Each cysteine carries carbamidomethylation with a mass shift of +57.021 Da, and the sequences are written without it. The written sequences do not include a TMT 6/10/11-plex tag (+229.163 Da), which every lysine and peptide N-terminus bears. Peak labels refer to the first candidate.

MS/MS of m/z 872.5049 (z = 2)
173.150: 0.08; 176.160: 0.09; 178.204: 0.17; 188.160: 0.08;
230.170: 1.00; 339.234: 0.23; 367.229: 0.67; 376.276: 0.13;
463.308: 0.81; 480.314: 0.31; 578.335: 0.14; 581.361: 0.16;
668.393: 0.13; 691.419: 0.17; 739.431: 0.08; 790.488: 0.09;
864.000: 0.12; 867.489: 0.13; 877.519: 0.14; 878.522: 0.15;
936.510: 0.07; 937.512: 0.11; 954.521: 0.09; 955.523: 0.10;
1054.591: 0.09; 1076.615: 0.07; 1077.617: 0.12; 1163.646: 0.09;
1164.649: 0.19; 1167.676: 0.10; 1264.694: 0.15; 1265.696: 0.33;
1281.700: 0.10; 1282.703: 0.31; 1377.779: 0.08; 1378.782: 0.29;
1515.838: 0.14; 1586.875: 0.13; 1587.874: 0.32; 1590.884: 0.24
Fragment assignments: 230.17 whole tag | 339.23 a1 | 367.23 b1 | 376.28 y1 | 463.31 y2 | 480.31 b2 | 578.34 y3 | 581.36 b3 | 668.39 b4 | 691.42 y4 | 739.43 b5 | 790.49 y5 | 867.49 b6 | 877.52 y6 | 878.52 y6 13C | 936.51 b7-H2O | 954.52 b7 | 955.52 b7 13C | 1076.62 y8 | 1163.65 y9 | 1264.69 y10 | 1281.70 b10 | 1377.78 y11
Top hit: HLTSAQSVLDSK - 99%
PTMs: only the fixed ones
Chemical formula: C70[13C]8H132N18[15N]2O24
Theoretical neutral mass: 1742.9932 Da
Mass error: +1.1 ppm
Share of listed intensity explained: 64%
Bonds covered: 11 of 11
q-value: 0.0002
Precursor neutral mass: 1742.995 Da

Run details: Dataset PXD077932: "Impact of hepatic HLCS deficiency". Species: Mus musculus. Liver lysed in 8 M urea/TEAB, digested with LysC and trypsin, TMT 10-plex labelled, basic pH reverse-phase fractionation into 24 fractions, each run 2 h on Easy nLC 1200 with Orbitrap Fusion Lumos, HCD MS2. Conditions of this sample: run type: fraction series; material: liver; genotype: Hlcs floxed; time: 24 h fasted; tmt mix: eGFP-injected control and iCre-injected Hlcs liver knockout; fraction: 6. The enzyme used for digestion was trypsin. Instrument: Orbitrap Fusion Lumos (fragmentation by HCD).